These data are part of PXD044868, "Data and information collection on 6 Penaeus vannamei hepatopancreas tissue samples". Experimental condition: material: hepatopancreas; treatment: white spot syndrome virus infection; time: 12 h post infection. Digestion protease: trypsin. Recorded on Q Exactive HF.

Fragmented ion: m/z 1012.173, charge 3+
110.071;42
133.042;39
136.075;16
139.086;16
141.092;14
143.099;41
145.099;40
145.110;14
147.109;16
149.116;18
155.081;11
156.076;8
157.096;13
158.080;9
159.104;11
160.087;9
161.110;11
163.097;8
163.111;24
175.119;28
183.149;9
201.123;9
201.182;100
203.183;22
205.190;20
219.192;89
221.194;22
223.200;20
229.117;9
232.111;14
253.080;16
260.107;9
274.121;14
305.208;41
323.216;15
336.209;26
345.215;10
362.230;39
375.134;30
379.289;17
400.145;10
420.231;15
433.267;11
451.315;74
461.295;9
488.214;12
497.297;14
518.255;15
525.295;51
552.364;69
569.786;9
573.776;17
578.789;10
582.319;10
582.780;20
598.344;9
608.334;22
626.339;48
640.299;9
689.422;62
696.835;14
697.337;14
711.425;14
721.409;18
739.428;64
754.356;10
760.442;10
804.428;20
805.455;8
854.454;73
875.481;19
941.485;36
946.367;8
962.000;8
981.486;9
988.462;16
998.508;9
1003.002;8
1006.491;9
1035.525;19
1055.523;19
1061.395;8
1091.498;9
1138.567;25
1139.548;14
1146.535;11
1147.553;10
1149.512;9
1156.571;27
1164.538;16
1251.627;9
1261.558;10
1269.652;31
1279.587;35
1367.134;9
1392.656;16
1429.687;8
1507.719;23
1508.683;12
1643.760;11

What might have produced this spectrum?
[+304.2054]-GYTLNSGGTLC[+57.0215]VDIDEC[+57.0215]ADHTK[+304.2054]
Posterior probability: 90%

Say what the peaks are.
Imm-H 110.071; Imm-C(cam) 133.042; Imm-Y 136.075; y3-H2O++ 336.209; y3++ 345.215; b1+ 362.230; int C[+57.0215]VD 375.134; y1+ 451.315; int LC[+57.0215]VD 488.214; a2+ 497.297; y6++ 518.255; b2+ 525.295; y2+ 552.364; y7-H2O++ 573.776; y7++ 582.780; a3+ 598.344; b3-H2O+ 608.334; b3+ 626.339; y8++ 640.299; y3+ 689.422; y9++ 696.835; y9++ isotope 697.337; b4-H2O+ 721.409; b4+ 739.428; y10++ 754.356; y5+ 875.481; parent-NH3+++ 1006.491; y6+ 1035.525; y17++ 1091.498; b9-NH3+ 1138.567; y7-H2O+ 1146.535; y7-NH3+ 1147.553; y8-H2O+ 1261.558; y8+ 1279.587; y9+ 1392.656; y10+ 1507.719

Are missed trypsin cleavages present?
Missed cleavages: none.